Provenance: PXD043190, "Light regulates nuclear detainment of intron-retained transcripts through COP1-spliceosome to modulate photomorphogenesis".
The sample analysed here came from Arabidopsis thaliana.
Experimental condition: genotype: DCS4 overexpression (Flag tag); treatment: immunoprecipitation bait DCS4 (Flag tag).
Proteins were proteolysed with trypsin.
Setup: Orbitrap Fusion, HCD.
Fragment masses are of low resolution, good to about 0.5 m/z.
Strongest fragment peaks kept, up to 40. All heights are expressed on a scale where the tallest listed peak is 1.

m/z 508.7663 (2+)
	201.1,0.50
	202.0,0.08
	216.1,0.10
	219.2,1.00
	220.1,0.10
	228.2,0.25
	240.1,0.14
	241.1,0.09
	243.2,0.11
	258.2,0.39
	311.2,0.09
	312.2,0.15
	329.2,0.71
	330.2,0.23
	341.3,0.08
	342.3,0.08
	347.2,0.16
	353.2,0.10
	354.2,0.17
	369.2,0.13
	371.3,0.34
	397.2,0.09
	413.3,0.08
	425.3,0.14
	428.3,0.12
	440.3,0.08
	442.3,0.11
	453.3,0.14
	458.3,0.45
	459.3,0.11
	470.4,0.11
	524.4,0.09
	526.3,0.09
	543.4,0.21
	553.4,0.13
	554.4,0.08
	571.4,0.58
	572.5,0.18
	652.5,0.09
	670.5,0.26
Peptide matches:
1) AEQELVQSL | 0.99
Formula: C43H73N11O17
Monoisotopic mass: 1015.5186 Da
Precursor error: -0.5 ppm
Explained intensity: 53%
Backbone bonds with an ion: 6 of 8
Specificity: one end was not made by the enzyme
Residues the ladder does not order: A1-E2, S8-L9
What each peak is: 201.1 -> b2, 219.2 -> y2, 311.2 -> b3-18, 312.2 -> b3-17, 329.2 -> b3, 347.2 -> y3, 440.3 -> b4-18, 458.3 -> b4, 459.3 -> b4 13C, 571.4 -> b5, 572.5 -> b5 13C, 670.5 -> b6 or y6-18